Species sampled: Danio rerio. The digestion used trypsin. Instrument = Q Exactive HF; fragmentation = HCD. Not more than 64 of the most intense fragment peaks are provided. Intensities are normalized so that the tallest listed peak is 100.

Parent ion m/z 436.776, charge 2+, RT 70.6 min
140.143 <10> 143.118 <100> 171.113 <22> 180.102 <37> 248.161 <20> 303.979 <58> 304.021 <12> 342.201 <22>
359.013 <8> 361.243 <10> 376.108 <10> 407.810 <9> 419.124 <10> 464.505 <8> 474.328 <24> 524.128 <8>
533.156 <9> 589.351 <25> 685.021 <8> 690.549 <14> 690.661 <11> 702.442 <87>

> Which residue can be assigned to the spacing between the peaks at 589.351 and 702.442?
Observed 113.091, residue mass 113.084, matched to leucine or isoleucine (L/I).

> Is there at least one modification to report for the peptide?
None to report.

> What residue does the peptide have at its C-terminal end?
Lysine, K.

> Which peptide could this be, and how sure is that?
AVLDILTK, secure

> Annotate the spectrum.
- 143.12: a(2)
- 171.11: b(2)
- 248.16: y(2)
- 342.20: int. LDI
- 361.24: y(3)
- 474.33: y(4)
- 589.35: y(5)
- 702.44: y(6)

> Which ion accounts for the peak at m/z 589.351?
The peak at m/z 589.351 is assigned to y(5), which represents the last 5 residues (DILTK), charge 1+.